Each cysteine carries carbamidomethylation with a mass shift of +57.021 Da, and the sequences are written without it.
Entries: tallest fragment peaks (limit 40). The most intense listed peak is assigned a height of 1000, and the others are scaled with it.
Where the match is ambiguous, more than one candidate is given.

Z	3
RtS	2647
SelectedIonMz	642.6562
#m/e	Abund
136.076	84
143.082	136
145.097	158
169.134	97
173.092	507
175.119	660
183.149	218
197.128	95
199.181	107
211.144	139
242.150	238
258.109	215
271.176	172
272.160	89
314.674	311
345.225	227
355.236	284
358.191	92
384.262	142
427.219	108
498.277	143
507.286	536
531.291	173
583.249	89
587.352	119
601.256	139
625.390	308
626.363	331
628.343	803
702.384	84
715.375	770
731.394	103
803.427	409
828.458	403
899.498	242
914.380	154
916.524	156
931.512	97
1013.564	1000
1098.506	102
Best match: AADAGSQPSELAISPADVAR
Chance of being right: 0.99
Runners-up: none found
Formula: C80H132N24O31
Monoisotopic mass: 1924.9490 Da
Matched intensity: 47%
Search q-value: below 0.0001
Source protein: Aspartyl/glutamyl-tRNA(Asn/Gln) amidotransferase subunit B (gatB, Q0RDI4)
Position in protein: 382-401
Protein's organism: Frankia alni
Neutral mass: 1924.947 Da
Order not shown by the fragments: A4-Q7, P8-E10, A16-D17, V18-A19
Interpreted peaks: [(175.119, "y1"), (345.225, "y3"), (531.291, "y5"), (628.343, "y6"), (314.674, "y6(2+)"), (715.375, "y7"), (358.191, "y7(2+)"), (828.458, "y8"), (899.498, "y9"), (143.082, "b2"), (258.109, "b3"), (601.256, "b7"), (914.380, "b10"), (1098.506, "b12"), (498.277, "y10-NH3(2+)"), (583.249, "b7-H2O"), (427.219, "internal-PSEL")]
Further peaks fit a co-eluting peptide: TAVPLTDEVIAR [z=2] - b2 173.092, b3 272.160, y5 587.352, y6 702.384, y7 803.427, y9 1013.564

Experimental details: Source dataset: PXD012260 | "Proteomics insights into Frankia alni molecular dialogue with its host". Derived from Frankia alni ACN14a. Experimental condition: strain: ACN14a. The digest was prepared with trypsin. The spectra were recorded on Q Exactive.